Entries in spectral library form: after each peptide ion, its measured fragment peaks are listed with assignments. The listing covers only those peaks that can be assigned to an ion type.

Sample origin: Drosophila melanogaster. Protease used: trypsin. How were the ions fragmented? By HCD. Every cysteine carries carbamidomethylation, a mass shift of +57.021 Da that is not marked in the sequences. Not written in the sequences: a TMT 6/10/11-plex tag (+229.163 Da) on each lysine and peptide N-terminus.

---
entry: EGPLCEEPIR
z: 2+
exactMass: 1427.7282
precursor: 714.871
mz_array: [102.056, 112.087, 133.043, 158.093, 175.119, 230.170, 268.165, 271.177, 331.218, 359.213, 368.229, 385.256, 416.235, 514.299, 598.377, 626.372, 643.341, 758.409, 786.401, 887.451, 915.445, 1016.495, 1044.486, 1070.530]
intensity_array: [198, 129, 333, 211, 968, 1000, 102, 131, 332, 184, 449, 648, 372, 207, 265, 386, 134, 129, 250, 155, 231, 160, 131, 196]
annotation: ["immonium E", "immonium R-17", "immonium C(cam)", "y1-17", "y1", "whole tag", "int(GPL)", "y2-17", "a1", "b1", "y3-17", "y3", "b2", "y4", "a4", "b4", "y5", "a5", "b5", "a6", "b6", "a7", "b7", "y9"]
Confidence in the match: 99%

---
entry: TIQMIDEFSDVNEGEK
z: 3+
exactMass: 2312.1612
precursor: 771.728
mz_array: [120.081, 217.082, 230.170, 245.077, 303.223, 331.218, 376.276, 416.306, 444.302, 544.366, 562.340, 572.361, 703.401, 805.426, 816.486, 931.511, 1060.557]
intensity_array: [1000, 126, 885, 324, 111, 456, 362, 115, 381, 192, 426, 999, 583, 180, 125, 376, 123]
annotation: ["immonium F", "int(DE-28)", "whole tag", "int(DE)", "a1", "b1", "y1", "a2", "b2", "a3", "y3", "b3", "b4", "y5", "b5", "b6", "b7"]
Confidence in the match: 99%

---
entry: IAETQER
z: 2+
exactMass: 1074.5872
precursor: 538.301
mz_array: [101.071, 102.055, 112.087, 158.093, 173.092, 175.119, 201.087, 212.103, 230.114, 230.170, 240.098, 258.109, 287.135, 304.162, 315.259, 341.146, 343.254, 359.156, 414.291, 415.193, 515.339, 533.268, 543.334, 616.387, 626.372, 644.381, 733.347, 744.445, 772.440]
intensity_array: [67, 93, 138, 360, 44, 795, 164, 57, 147, 1000, 48, 63, 95, 79, 216, 40, 327, 67, 310, 65, 118, 230, 478, 59, 96, 159, 198, 59, 48]
annotation: ["immonium Q", "immonium E", "immonium R-17", "y1-17", "int(AE-28)", "y1", "int(AE)", "int(TQ-18)", "int(TQ)", "whole tag", "int(QE-18)", "int(QE)", "y2-17", "y2", "a1", "int(ETQ-18)", "b1", "int(ETQ)", "b2", "y3-17", "a3", "y4", "b3", "a4", "b4-18", "b4", "y6", "a5", "b5"]
Confidence in the match: 99%

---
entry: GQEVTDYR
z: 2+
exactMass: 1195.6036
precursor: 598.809
mz_array: [112.087, 136.076, 157.109, 158.093, 175.119, 183.113, 201.124, 217.082, 230.170, 258.109, 259.197, 287.192, 320.172, 321.156, 338.183, 387.256, 415.251, 516.299, 537.231, 544.294, 615.368, 643.362, 653.326, 716.415, 726.401, 744.411, 782.368, 841.424, 842.410, 859.437]
intensity_array: [42, 215, 12, 89, 279, 12, 17, 16, 131, 10, 23, 66, 17, 121, 1000, 41, 79, 90, 16, 284, 52, 97, 25, 15, 11, 47, 12, 23, 15, 328]
annotation: ["immonium R-17", "immonium Y", "y1-18", "y1-17", "y1", "int(VT-18)", "int(VT)", "int(TD)", "whole tag", "int(QE)", "a1", "b1", "y2-18", "y2-17", "y2", "a2", "b2", "a3", "y4-17", "b3", "a4", "b4", "y5", "a5", "b5-18", "b5", "y6", "b6-18", "b6-17", "b6"]
Confidence in the match: 99%

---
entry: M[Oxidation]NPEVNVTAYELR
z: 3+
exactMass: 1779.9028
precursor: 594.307
mz_array: [102.055, 136.076, 145.097, 158.093, 173.092, 175.119, 186.124, 199.108, 207.113, 214.119, 227.103, 230.170, 235.108, 265.118, 271.176, 288.203, 293.113, 336.155, 377.205, 427.250, 463.254, 491.249, 580.309, 651.346, 653.346, 717.344, 752.391, 851.461, 866.457, 965.504]
intensity_array: [62, 579, 88, 296, 66, 509, 145, 76, 161, 152, 171, 452, 115, 90, 206, 405, 129, 76, 181, 428, 111, 1000, 108, 139, 442, 303, 241, 78, 100, 83]
annotation: ["immonium E", "immonium Y", "int(TA-28)", "y1-17", "int(TA)", "y1", "int(VN-28)", "int(PE-28)", "int(AY-28)", "int(VN)", "int(PE)", "whole tag", "int(AY)", "int(YE-28)", "y2-17", "y2", "int(YE)", "int(TAY)", "b1", "b2-64", "a2", "b2", "y4", "y5", "b4-64", "b4", "y6", "y7", "b6-64", "y8"]
Confidence in the match: 99%